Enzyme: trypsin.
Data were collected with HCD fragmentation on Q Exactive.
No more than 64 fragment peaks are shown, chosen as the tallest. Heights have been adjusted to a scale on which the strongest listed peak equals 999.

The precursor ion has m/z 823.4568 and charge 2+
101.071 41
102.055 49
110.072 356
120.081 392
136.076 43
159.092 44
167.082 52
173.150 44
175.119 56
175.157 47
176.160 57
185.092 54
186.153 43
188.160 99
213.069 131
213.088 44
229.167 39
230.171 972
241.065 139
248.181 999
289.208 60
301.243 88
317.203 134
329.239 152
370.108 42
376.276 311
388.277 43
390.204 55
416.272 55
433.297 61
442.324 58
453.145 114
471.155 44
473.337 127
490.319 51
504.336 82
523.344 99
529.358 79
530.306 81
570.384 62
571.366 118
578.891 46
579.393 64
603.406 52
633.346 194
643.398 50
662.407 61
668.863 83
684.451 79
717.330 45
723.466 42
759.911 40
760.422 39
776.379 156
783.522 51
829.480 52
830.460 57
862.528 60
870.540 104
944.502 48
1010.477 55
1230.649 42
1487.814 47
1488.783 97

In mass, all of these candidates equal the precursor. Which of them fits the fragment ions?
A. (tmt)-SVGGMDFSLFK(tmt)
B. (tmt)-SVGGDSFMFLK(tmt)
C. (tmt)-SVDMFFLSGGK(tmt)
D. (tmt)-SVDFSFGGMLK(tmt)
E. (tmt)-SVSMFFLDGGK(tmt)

Selected: A, (tmt)-SVGGMDFSLFK(tmt).

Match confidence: 0.99
Annotated peaks:
- 376.276: y1 +K(tmt)
- 523.344: y2 +F
- 723.466: y4 +SL
- 870.540: y5 +F
- 1230.649: y9
- 317.203: b1 +(tmt)-S
- 416.272: b2 +V
- 530.306: b4 +GG
- 776.379: b6 +MD
- 1010.477: b8 +FS
- 289.208: a1
- 388.277: a2
- 120.081: Imm-F
- 230.171: whole tag